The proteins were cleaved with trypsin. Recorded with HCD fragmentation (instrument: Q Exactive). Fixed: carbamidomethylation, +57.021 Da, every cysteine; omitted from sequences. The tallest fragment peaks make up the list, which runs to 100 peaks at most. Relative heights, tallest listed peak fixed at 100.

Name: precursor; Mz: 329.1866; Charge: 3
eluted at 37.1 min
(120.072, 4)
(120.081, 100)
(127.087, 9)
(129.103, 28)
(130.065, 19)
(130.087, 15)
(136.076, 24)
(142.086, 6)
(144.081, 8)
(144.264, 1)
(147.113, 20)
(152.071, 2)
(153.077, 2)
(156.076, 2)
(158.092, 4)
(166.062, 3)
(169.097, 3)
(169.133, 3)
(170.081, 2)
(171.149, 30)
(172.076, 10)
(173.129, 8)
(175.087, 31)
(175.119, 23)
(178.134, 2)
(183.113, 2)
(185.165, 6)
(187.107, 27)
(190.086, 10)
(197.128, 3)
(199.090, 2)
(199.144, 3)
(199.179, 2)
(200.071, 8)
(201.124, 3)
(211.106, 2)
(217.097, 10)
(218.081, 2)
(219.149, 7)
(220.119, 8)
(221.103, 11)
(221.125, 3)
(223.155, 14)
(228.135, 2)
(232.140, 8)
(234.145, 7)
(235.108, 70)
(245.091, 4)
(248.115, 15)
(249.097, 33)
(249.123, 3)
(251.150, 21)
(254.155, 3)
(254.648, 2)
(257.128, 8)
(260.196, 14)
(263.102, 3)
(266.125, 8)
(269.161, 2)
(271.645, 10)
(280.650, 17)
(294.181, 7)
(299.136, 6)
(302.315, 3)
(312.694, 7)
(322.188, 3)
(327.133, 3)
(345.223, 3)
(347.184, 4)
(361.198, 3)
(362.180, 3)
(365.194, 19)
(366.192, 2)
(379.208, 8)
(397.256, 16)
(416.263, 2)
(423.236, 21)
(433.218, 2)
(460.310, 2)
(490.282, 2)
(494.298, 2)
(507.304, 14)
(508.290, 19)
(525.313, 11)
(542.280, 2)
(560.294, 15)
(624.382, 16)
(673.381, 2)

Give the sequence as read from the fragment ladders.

At charge 3+, a precursor m/z of 329.1866 gives a neutral mass of 984.538 Da.

The y series goes from the C-terminus, and its starting value is water plus a proton (19.018):
y1 147.113: +128.095 = K
y2 260.196: +113.083 = L/I
y3 397.256: +137.060 = H
y4 525.313: +128.057 = Q
y5 624.382: +99.069 = V
MH+ exceeds the last y ion by 361.16, corresponding to a gap of unknown composition

So far the sequence reads {361.16}VQHLK, with masses in place of the unread parts. Any L could be I.

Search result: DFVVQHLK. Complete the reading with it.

361.16: DFV, 361.164 by calculation
Its calculated mass is 984.539 Da, and the precursor gives 984.538.

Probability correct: 99%
Peak annotations:
mz,ion
120.08,immonium F
129.10,y1-H2O
130.09,y1-NH3
147.11,y1
235.11,a2
245.09,b2-H2O
254.65,y4-NH3++
260.20,y2
263.10,b2
312.69,y5++
365.19,VQH internal
379.21,QHL internal
397.26,y3
507.30,y4-H2O
508.29,y4-NH3
525.31,y4
624.38,y5